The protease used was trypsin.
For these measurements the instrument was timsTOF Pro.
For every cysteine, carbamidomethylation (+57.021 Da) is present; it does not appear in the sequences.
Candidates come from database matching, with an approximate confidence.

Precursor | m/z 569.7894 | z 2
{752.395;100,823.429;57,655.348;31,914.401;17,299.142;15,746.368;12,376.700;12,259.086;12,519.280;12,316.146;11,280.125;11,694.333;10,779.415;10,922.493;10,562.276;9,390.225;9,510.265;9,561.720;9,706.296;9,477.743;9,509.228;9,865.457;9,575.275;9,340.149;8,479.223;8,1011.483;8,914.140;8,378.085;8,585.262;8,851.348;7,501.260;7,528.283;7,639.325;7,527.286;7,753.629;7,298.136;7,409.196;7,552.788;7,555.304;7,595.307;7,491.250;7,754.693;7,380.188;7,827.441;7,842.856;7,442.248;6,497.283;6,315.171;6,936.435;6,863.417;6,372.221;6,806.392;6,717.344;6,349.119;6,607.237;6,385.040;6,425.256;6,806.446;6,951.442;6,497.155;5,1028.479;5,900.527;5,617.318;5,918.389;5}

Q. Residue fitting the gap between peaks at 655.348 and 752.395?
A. The step is 97.047; proline (P) has residue mass 97.053 and matches it.

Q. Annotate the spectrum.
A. [(425.256, "y3 +HLR"), (655.348, "y5 +TE"), (752.395, "y6 +P"), (376.700, "y6^2"), (823.429, "y7 +A"), (922.493, "y8 +V"), (316.146, "b3 +ESV"), (298.136, "b3-18"), (380.188, "int EHL")]

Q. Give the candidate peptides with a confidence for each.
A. ESVAPTEHLR
How sure: 99%

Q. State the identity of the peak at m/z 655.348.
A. Identity of m/z 655.348: y5 - the last 5 residues (TEHLR), charge 1+.

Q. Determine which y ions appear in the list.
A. y3, y5, y6, y7 and y8.

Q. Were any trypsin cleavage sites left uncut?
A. No, none.

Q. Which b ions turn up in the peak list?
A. b3.